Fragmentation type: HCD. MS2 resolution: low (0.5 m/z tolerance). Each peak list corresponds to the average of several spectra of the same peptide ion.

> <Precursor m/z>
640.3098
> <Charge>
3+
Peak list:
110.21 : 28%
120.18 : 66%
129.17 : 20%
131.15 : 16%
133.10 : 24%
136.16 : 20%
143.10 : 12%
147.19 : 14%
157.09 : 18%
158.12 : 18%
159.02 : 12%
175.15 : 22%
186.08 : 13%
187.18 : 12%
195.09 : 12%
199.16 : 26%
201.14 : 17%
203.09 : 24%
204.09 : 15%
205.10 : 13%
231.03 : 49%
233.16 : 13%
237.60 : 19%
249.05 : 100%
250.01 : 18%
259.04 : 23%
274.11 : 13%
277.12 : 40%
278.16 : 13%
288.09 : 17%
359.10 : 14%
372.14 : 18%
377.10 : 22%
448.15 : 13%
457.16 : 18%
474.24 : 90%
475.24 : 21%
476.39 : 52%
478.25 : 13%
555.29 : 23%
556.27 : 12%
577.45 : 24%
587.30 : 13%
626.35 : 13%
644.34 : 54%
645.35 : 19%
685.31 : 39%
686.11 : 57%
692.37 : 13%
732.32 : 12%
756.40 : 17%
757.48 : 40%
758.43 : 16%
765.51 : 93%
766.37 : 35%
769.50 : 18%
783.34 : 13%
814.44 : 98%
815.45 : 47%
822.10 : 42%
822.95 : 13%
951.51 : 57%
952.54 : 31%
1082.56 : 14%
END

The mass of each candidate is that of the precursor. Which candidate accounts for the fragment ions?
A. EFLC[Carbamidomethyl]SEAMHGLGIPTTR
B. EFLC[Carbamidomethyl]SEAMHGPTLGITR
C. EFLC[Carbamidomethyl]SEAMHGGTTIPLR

EFLC[Carbamidomethyl]SEAMHGLGIPTTR, option A. Matched fragment ions of the b and y series: 17 for A, 13 for B and 14 for C.

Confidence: high, 99%
Fragment matches: 120.18 F immonium; 157.09 y1-H2O; 175.15 y1; 237.60 y4^2+; 249.05 a2; 259.04 b2-H2O or y2-NH3; 277.12 b2; 372.14 b3-H2O; 377.10 y3; 457.16 y4-NH3 or y13^3+; 474.24 y4; 475.24 y4 isotope; 476.39 y9^2+; 577.45 y11^2+; 587.30 y5; 626.35 y6-H2O; 644.34 y6; 645.35 y6 isotope; 685.31 y13^2+; 757.48 y7; 758.43 y7 isotope; 765.51 y14^2+; 814.44 y8; 815.45 y8 isotope; 822.10 y15^2+; 951.51 y9; 952.54 y9 isotope; 1082.56 y10